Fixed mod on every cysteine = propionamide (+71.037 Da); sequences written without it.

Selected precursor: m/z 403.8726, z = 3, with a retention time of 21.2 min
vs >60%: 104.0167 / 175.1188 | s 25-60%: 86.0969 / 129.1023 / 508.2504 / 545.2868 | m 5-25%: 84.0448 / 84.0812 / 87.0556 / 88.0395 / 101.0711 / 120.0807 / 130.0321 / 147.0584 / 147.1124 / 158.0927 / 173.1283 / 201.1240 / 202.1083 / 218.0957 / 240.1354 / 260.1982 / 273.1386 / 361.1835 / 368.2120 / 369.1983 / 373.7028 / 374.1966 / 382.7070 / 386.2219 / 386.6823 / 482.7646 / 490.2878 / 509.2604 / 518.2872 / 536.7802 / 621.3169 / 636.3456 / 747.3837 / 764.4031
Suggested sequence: CASIQKFGER (0.50); else CASLQKFGER (0.50)
Assigned peaks for the first candidate:
84.04,E-H2O immonium
84.08,K-NH3 immonium
86.10,L/I immonium
101.07,Q immonium
120.08,F immonium
147.06,a1
158.09,y1-NH3
173.13,internal SI-CO
175.12,y1
201.12,internal SI
218.10,a2
361.18,y3
373.70,y6-H2O 2+
374.20,y6-NH3 2+
382.71,y6 2+
482.76,y8 2+
508.25,y4
518.29,y9 2+
636.35,y5
747.38,y6-NH3
764.40,y6

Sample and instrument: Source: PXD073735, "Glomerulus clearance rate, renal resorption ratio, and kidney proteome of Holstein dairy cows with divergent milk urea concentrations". Taxon: Bos taurus. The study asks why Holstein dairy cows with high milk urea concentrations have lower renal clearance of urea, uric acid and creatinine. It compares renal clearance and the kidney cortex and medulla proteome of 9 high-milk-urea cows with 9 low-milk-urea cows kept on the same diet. Conditions of this sample: strain: German Holstein; material: kidney cortex and medulla; medium: total mixed ration, 15% crude protein. Proteolysis was carried out with trypsin. Data were collected on Q Exactive HF.